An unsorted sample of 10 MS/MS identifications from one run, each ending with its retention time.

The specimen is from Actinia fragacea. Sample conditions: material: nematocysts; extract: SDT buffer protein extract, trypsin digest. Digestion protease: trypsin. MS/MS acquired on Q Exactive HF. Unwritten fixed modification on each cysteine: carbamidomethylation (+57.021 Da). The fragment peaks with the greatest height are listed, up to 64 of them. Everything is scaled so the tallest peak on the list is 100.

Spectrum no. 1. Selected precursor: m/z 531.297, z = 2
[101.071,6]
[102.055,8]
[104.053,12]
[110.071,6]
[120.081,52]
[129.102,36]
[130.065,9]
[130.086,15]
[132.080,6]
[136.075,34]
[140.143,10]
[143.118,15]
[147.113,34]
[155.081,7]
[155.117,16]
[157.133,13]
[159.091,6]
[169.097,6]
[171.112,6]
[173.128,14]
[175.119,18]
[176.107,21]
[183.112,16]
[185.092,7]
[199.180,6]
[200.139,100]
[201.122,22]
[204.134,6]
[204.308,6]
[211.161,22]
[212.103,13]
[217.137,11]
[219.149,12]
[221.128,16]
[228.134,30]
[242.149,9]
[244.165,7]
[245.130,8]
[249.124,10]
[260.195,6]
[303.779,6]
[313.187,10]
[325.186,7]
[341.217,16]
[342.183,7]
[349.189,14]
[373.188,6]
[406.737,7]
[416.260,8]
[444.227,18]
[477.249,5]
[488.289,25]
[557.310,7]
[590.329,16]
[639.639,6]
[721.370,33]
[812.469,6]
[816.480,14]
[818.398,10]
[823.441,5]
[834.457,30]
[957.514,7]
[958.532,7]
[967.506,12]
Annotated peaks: 147.113 y(1) +K | 349.189 y(3) +AM | 477.249 y(4) +Q | 590.329 y(5) +I | 721.370 y(6) +M | 834.457 y(7) +L | 228.134 b(2) +NL | 341.217 b(3) +L | 129.102 y(1)-H2O | 130.086 y(1)-NH3 | 200.139 a(2) | 313.187 internal-IQA | 373.188 internal-MIQ | 444.227 internal-MIQA | 101.071 immonium Q | 104.053 immonium M
Top hit: NLLMIQAMK
Probability: 0.99
Recorded at 55.4 min

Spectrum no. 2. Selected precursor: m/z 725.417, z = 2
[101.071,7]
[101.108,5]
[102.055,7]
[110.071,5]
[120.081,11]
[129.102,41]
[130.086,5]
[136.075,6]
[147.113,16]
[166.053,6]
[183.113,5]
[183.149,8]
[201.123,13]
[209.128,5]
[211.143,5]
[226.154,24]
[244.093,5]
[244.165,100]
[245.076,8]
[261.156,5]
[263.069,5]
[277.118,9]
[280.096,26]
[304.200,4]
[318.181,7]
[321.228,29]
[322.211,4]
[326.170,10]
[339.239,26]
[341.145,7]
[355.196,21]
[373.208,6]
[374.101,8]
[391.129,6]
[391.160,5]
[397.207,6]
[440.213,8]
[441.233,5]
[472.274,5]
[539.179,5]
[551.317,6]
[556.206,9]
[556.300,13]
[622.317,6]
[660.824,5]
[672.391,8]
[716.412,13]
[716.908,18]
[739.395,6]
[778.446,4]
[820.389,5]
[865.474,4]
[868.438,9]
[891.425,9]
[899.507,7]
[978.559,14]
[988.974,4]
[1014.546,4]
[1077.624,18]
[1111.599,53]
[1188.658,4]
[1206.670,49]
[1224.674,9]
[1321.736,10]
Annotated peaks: 147.113 y(1) +K | 244.165 y(2) +P | 373.208 y(3) +E | 472.274 y(4) +V | 672.391 y(6) +SI | 1014.546 y(9) +DQV | 1111.599 y(10) +P | 556.300 y(10)++ | 1224.674 y(11) +L | 1321.736 y(12) +P | 226.154 b(2) +KP | 339.239 b(3) +L | 551.317 b(5) +PD | 778.446 b(7) +QV | 865.474 b(8) +S | 978.559 b(9) +I | 1077.624 b(10) +V | 1206.670 b(11) +E | 129.102 y(1)-H2O | 130.086 y(1)-NH3 | 355.196 y(3)-H2O | 209.128 b(2)-NH3 | 321.228 b(3)-H2O | 322.211 b(3)-NH3 | 1188.658 b(11)-H2O | 101.108 a(1) | 716.412 precursor-H2O++ | 716.908 precursor-NH3++ | 183.113 internal-SI-H2O | 183.149 internal-PL-CO | 201.123 internal-SI | 211.143 internal-PL | 244.093 internal-DQ | 326.170 internal-LPD | 341.145 internal-PDQ | 440.213 internal-PDQV | 101.071 immonium Q | 102.055 immonium E
Top hit: KPLPDQVSIVEPK
Probability: 0.99
Recorded at 38.3 min

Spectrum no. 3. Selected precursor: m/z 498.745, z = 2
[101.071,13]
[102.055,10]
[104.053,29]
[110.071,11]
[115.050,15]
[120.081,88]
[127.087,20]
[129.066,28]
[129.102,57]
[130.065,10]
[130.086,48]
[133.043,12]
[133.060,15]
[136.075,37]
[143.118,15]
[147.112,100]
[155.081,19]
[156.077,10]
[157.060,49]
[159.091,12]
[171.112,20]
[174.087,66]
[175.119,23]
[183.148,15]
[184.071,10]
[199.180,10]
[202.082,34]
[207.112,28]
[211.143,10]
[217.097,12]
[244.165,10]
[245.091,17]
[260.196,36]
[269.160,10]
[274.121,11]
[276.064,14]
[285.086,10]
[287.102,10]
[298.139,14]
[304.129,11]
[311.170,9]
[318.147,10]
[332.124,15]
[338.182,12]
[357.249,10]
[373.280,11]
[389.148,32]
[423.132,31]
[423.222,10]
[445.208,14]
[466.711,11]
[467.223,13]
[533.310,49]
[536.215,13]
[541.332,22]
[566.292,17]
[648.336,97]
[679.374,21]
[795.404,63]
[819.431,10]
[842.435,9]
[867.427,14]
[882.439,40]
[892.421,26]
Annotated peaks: 147.112 y(1) +K | 260.196 y(2) +I | 373.280 y(3) +L | 533.310 y(4) +C | 648.336 y(5) +D | 795.404 y(6) +F | 882.439 y(7) +S | 202.082 b(2) +NS | 129.102 y(1)-H2O | 130.086 y(1)-NH3 | 184.071 b(2)-H2O | 332.124 b(3)-NH3 | 174.087 a(2) | 274.121 internal-CL | 276.064 internal-DC | 389.148 internal-DCL | 423.132 internal-FDC | 536.215 internal-FDCL | 120.081 immonium F | 133.043 immonium C(cam)
Top hit: NSFDCLIK
Probability: 0.99
Further peaks fit a co-eluting peptide: LGM[+15.9949]IVEYR (2+, m/z 498.76): 171.112 b(2) | 175.119 y(1) | 318.147 b(3) | 338.182 y(2) | 467.223 y(3) | 566.292 y(4) | 679.374 y(5)
Recorded at 43.4 min

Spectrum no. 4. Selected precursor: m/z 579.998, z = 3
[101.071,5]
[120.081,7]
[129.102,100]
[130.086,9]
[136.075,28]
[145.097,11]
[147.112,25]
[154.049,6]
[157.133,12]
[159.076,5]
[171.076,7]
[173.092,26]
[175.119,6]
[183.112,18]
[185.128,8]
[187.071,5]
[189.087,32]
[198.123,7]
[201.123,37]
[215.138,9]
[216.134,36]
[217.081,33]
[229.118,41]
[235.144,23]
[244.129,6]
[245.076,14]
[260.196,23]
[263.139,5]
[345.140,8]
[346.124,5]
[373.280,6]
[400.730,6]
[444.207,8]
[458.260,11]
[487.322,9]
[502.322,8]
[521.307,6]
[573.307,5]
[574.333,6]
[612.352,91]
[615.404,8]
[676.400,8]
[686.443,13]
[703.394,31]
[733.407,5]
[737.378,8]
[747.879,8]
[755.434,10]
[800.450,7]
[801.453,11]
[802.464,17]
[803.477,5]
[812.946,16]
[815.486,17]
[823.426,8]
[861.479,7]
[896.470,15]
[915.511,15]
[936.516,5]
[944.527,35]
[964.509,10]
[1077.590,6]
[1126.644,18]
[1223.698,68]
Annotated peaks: 147.112 y(1) +K | 260.196 y(2) +L | 487.322 y(4) +QV | 703.394 y(6) +TD | 802.464 y(7) +V | 1126.644 y(10) +PNL | 1223.698 y(11) +P | 612.352 y(11)++ | 676.400 y(12)++ +K | 755.434 y(14)++ +AS | 812.946 y(15)++ +D | 229.118 b(2) +ID | 823.426 b(8) | 936.516 b(9) +L | 129.102 y(1)-H2O | 130.086 y(1)-NH3 | 201.123 a(2) | 345.140 internal-TDQ | 444.207 internal-VTDQ | 521.307 internal-PPNLV | 101.071 immonium Q
Top hit: IDASKPPNLVTDQVLK
Probability: 0.99
Recorded at 46.9 min

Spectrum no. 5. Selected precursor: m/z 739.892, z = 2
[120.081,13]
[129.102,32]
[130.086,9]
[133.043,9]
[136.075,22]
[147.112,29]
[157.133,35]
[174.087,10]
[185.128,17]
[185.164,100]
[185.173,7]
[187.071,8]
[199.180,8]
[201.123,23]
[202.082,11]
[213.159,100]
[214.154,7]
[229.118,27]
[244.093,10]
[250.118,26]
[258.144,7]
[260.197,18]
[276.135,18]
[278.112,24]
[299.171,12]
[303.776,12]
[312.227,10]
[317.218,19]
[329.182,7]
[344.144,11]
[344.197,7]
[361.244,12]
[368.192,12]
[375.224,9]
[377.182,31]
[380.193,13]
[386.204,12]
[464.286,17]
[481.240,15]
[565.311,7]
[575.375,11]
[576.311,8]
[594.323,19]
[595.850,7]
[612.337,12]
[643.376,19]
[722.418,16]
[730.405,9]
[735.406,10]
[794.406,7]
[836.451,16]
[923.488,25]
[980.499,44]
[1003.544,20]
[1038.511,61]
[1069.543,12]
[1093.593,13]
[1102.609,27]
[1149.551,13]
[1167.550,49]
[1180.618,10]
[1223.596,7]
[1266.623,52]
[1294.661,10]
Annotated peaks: 147.112 y(1) +K | 375.224 y(3) +VE | 730.405 y(6) +NQL | 980.499 y(8) +SY | 1093.593 y(9) +L | 1180.618 y(10) +S | 1294.661 y(11) +N | 185.128 b(2) +AI | 299.171 b(3) +N | 386.204 b(4) +S | 129.102 y(1)-H2O | 130.086 y(1)-NH3 | 258.144 y(2)-H2O | 368.192 b(4)-H2O | 157.133 a(2) | 136.075 immonium Y
Top hit: AINSLSYNQLVEK
Probability: 0.90
Recorded at 48.3 min

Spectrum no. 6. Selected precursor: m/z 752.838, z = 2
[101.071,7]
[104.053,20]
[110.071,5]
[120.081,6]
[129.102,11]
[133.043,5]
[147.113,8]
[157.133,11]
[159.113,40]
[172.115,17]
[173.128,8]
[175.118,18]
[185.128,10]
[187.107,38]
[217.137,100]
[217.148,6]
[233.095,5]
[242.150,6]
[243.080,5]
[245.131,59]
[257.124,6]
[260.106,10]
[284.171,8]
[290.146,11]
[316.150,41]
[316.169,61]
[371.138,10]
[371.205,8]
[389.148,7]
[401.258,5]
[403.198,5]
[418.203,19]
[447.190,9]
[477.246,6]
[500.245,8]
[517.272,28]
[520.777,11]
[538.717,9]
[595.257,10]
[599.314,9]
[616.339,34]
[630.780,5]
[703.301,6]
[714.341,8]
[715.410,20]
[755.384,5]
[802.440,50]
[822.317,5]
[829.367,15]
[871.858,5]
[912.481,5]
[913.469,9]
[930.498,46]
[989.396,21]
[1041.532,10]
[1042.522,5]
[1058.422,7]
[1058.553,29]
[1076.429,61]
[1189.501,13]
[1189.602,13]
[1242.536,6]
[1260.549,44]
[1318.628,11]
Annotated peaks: 147.113 y(1) +K | 284.171 y(2) +H | 371.205 y(3) +S | 500.245 y(4) +E | 599.314 y(5) +V | 714.341 y(6) +D | 829.367 y(7) +D | 989.396 y(8) +C | 1076.429 y(9) +S | 538.717 y(9)++ | 595.257 y(10)++ +L | 1260.549 y(11) +A | 630.780 y(11)++ | 245.131 b(2) +MI | 316.169 b(3) +A | 129.102 y(1)-H2O | 1058.422 y(9)-H2O | 1242.536 y(11)-H2O | 217.137 a(2) | 157.133 internal-IA-CO | 185.128 internal-IA | 316.150 internal-VES | 104.053 immonium M | 110.071 immonium H | 133.043 immonium C(cam)
Top hit: MIALSCDDVESHK
Probability: 0.90
Recorded at 33.0 min

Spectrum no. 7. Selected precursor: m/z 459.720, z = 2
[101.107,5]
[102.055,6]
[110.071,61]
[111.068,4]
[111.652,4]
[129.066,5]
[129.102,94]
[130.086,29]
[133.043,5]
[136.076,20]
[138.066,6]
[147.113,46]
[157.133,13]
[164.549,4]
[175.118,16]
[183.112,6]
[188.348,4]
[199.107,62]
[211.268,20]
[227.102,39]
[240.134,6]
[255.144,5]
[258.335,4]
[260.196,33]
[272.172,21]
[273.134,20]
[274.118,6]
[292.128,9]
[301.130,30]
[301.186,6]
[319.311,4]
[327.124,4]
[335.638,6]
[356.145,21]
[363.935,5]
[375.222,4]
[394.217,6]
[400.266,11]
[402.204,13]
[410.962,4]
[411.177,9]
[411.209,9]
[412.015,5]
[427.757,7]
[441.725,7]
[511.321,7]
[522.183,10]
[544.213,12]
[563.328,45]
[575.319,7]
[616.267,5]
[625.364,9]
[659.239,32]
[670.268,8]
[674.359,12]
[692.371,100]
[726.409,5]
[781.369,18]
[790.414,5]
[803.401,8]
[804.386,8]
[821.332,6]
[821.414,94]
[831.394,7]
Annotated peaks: 147.113 y(1) +K | 260.196 y(2) +L | 375.222 y(3) +D | 781.369 y(6) +YQD | 301.130 b(2) +HY | 544.213 b(4) +QD | 659.239 b(5) +D | 129.102 y(1)-H2O | 130.086 y(1)-NH3 | 411.177 b(3)-H2O | 273.134 a(2) | 522.183 internal-YQDD | 101.107 immonium K | 110.071 immonium H | 136.076 immonium Y
Top hit: HYQDDLK
Probability: 0.95
Recorded at 10.3 min

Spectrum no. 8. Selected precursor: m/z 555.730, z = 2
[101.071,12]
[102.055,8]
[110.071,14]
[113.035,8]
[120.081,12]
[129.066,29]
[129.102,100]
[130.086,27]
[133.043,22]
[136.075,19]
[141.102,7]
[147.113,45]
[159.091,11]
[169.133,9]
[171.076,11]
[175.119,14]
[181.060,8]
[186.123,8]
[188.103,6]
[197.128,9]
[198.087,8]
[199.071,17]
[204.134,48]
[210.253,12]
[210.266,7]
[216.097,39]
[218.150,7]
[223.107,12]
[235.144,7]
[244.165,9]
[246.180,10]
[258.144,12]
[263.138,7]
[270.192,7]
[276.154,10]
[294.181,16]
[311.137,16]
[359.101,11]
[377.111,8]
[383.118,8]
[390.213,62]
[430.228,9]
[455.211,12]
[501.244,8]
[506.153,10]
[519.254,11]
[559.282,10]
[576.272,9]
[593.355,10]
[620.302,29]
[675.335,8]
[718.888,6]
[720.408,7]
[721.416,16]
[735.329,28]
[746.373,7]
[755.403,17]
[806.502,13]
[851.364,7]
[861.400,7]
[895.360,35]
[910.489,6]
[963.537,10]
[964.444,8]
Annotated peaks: 147.113 y(1) +K | 204.134 y(2) +G | 390.213 y(3) +W | 519.254 y(4) +E | 620.302 y(5) +T | 735.329 y(6) +D | 895.360 y(7) +C | 216.097 b(2) +TN | 129.102 y(1)-H2O | 130.086 y(1)-NH3 | 186.123 y(2)-H2O | 501.244 y(4)-H2O | 198.087 b(2)-H2O | 199.071 b(2)-NH3 | 359.101 b(3)-NH3 | 188.103 a(2) | 377.111 internal-CDT | 506.153 internal-CDTE | 102.055 immonium E | 133.043 immonium C(cam) | 159.091 immonium W
Top hit: TNCDTEWGK
Probability: 0.99
Recorded at 16.9 min

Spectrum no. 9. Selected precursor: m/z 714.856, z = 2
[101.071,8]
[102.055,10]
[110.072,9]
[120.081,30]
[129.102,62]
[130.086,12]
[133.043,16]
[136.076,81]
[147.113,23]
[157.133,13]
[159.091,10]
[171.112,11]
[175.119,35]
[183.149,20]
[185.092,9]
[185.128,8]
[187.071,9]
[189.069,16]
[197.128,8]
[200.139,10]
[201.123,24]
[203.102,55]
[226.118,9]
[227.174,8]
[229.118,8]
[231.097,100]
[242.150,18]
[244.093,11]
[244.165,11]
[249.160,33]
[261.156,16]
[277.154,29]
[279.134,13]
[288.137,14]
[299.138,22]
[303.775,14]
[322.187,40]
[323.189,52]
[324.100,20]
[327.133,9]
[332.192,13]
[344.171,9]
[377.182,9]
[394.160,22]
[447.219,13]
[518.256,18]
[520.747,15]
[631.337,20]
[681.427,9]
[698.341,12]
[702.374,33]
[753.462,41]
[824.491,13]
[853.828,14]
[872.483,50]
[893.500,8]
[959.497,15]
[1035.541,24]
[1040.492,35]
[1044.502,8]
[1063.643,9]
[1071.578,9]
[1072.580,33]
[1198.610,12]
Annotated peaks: 147.113 y(1) +K | 261.156 y(2) +N | 332.192 y(3) +A | 447.219 y(4) +D | 518.256 y(5) +A | 631.337 y(6) +L | 702.374 y(7) +A | 872.483 y(9) +GL | 1035.541 y(10) +Y | 1198.610 y(11) +Y | 231.097 b(2) +TE | 394.160 b(3) +Y | 129.102 y(1)-H2O | 130.086 y(1)-NH3 | 203.102 a(2) | 242.150 internal-GLA | 102.055 immonium E | 136.076 immonium Y
Top hit: TEYYGLALADANK
Probability: 0.99
Recorded at 51.2 min

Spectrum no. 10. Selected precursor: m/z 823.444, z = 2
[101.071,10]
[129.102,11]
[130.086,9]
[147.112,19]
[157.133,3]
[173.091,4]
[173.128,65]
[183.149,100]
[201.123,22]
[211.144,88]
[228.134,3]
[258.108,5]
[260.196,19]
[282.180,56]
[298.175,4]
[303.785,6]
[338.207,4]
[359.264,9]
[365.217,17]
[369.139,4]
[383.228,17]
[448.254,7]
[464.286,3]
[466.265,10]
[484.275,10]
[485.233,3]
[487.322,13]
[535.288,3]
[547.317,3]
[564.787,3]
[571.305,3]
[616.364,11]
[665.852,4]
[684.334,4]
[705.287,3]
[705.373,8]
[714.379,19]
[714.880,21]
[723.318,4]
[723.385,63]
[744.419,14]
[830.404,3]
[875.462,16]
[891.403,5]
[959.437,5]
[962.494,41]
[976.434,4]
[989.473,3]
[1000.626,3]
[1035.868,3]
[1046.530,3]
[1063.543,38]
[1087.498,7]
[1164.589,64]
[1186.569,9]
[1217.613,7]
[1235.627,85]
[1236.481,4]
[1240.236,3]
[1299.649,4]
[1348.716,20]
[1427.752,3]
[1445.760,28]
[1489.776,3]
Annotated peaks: 147.112 y(1) +K | 260.196 y(2) +I | 359.264 y(3) +V | 487.322 y(4) +Q | 616.364 y(5) +E | 744.419 y(6) +Q | 875.462 y(7) +M | 962.494 y(8) +S | 1063.543 y(9) +T | 1164.589 y(10) +T | 1235.627 y(11) +A | 1348.716 y(12) +L | 1445.760 y(13) +P | 723.385 y(13)++ | 201.123 b(2) +TV | 298.175 b(3) +P | 129.102 y(1)-H2O | 130.086 y(1)-NH3 | 1217.613 y(11)-H2O | 665.852 y(12)-H2O++ | 1427.752 y(13)-H2O | 714.379 y(13)-H2O++ | 464.286 b(5)-H2O | 173.128 a(2) | 173.091 internal-AT | 183.149 internal-PL-CO | 211.144 internal-PL | 228.134 internal-QV | 258.108 internal-QE | 282.180 internal-PLA | 383.228 internal-PLAT | 484.275 internal-PLATT | 485.233 internal-QEQV | 571.305 internal-PLATTS | 101.071 immonium Q | 714.880 y(13)-H2O++ iso1
Top hit: TVPLATTSMQEQVIK
Probability: 0.99
Recorded at 49.3 min